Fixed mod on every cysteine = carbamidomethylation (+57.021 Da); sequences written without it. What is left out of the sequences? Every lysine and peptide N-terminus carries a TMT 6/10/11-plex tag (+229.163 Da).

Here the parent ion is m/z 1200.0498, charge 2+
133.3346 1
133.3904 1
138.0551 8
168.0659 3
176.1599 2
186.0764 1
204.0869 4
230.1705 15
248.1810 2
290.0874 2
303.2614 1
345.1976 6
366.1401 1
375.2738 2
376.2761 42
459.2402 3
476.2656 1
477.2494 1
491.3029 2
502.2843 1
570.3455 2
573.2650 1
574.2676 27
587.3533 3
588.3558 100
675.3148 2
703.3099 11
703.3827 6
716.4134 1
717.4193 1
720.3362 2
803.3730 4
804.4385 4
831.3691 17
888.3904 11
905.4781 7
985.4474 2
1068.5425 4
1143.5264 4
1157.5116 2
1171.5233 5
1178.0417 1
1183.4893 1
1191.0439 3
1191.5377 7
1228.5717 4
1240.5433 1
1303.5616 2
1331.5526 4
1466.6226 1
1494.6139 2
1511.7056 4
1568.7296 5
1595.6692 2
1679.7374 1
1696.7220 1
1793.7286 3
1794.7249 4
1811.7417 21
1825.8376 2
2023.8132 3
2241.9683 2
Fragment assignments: y(1)+ +K at 376.2761, y(2)+ +D at 491.3029, y(3)+ +P at 588.3558, y(4)+ +D at 703.3827, y(5)+ +T at 804.4385, y(6)+ +T at 905.4781, y(7)+ +Y at 1068.5425, y(8)+ +C at 1228.5717, y(10)+ +PW at 1511.7056, y(11)+ +G at 1568.7296, y(13)+ +EQ at 1825.8376, b(1)+ +D at 345.1976, b(2)+ +N at 459.2402, b(3)+ +D at 574.2676, b(4)+ +E at 703.3099, b(5)+ +Q at 831.3691, b(6)+ +G at 888.3904, b(7)+ +P at 985.4474, b(8)+ +W at 1171.5233, b(9)+ +C at 1331.5526, b(10)+ +Y at 1494.6139, b(11)+ +T at 1595.6692, b(12)+ +T at 1696.7220, b(13)+ +D at 1811.7417, b(15)+ +PD at 2023.8132, y(3)-H2O+ at 570.3455, b(13)-H2O+ at 1793.7286, b(13)-NH3+ at 1794.7249, a(4)+ at 675.3148, a(5)+ at 803.3730, a(8)+ at 1143.5264, a(9)+ at 1303.5616, a(10)+ at 1466.6226, precursor-H2O++ at 1191.0439, precursor-NH3++ at 1191.5377, intact tag at 230.1705
Plausible peptides: {"DNDEQGPWCYTTDPDK": 0.99}
PTMs: only the fixed ones; Precursor error: +2.6 ppm; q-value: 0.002; From protein: Plasminogen (Plg, P20918); Location: 156-171; Taxon: Mus musculus; Neutral mass: 2398.085 Da; Residues the ladder does not order: none

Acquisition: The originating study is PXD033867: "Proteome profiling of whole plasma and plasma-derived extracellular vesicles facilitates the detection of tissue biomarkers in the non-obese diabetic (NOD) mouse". Origin (species): Mus musculus. Protease for the digest: trypsin. The instrument in this experiment was Q Exactive HF; ions were fragmented by HCD.